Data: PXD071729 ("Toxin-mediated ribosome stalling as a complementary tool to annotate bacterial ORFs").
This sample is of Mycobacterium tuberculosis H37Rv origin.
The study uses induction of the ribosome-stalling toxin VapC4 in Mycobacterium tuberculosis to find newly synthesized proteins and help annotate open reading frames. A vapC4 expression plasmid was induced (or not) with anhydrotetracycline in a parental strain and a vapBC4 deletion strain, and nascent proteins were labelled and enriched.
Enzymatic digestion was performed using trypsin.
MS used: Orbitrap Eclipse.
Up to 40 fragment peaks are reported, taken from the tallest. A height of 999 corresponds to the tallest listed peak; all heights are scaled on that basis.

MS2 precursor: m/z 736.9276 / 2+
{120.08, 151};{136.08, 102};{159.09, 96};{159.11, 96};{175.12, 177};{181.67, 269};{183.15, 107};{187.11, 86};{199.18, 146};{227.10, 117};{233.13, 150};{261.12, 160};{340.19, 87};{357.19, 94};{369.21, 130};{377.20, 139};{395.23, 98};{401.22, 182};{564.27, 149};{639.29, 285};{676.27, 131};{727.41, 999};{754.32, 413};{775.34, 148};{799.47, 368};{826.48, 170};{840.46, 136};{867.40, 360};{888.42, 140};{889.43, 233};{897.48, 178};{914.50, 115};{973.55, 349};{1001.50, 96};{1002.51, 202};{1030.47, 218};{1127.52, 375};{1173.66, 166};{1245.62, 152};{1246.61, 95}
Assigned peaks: {"727.41": "y7", "973.55": "y9", "401.22": "internal FVPG", "175.12": "y1", "826.48": "y8", "1173.66": "y11", "120.08": "immonium F", "369.21": "b4-H2O", "159.11": "a2", "187.11": "b2"}
Hits:
#1 SVLSLFVPGPTLSR (prob. 90%)
Modified residues: none
Molecular formula: C68H113N17O19
Monoisotopic mass: 1471.8399 Da
Error: +0.5 ppm
Protein: ESX-3 secretion system ATPase EccB3 (eccB3, P9WNR3)
Protein positions: 498-511
Measured neutral mass: 1471.841 Da
Cleavage: one end was not made by the enzyme